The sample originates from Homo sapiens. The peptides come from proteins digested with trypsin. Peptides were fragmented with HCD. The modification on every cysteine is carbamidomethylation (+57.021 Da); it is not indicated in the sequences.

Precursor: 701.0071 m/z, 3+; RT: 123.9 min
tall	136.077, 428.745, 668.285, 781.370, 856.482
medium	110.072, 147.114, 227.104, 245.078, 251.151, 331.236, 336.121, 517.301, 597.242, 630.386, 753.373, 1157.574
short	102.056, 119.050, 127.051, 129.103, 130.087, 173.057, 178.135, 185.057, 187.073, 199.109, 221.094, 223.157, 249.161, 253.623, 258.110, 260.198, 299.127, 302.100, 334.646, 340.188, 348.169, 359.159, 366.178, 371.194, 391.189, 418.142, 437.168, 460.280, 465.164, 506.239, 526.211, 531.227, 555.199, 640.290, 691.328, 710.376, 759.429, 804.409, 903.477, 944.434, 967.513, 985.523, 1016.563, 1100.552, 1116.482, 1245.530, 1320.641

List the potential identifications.
HIDCAAIYGN(deam)EPEIGEALK, very strong, 99%

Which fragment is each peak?
  102.056 imm(E)
  110.072 imm(H)
  129.103 y1-H2O
  130.087 y1-NH3
  136.077 imm(Y)
  147.114 y1
  173.057 int(GN(deam))
  187.073 int(GE)
  199.109 int(EP-CO)
  221.094 int(YG)
  223.157 a2
  227.104 int(EP)
  245.078 int(N(deam)E)
  251.151 b2
  258.110 int(GEA)
  260.198 y2
  299.127 b5^2+
  302.100 int(GN(deam)E)
  331.236 y3
  334.646 b6^2+
  336.121 int(YGN(deam))
  340.188 int(PEI)
  348.169 b3-H2O
  366.178 b3
  371.194 int(IGEA)
  391.189 b7^2+
  418.142 int(DCAA)
  428.745 y8^2+
  460.280 y4
  465.164 int(YGN(deam)E)
  517.301 y5
  526.211 b4
  597.242 b5
  630.386 y6
  640.290 a6
  668.285 b6
  753.373 a7
  759.429 y7
  781.370 b7
  856.482 y8
  944.434 b8
  967.513 y9-H2O
  985.523 y9
  1100.552 y10
  1116.482 b10
  1157.574 y11
  1245.530 b11
  1320.641 y12

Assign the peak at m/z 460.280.
m/z 460.280 is y4: the last 4 residues (EALK), charge 1+.

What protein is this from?
Aldo-keto reductase family 1 member A1 (AKR1A1, P14550), residues 43 to 61.

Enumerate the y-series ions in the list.
y1, y2, y3, y4, y5, y6, y7, y8, y9, y10, y11 and y12.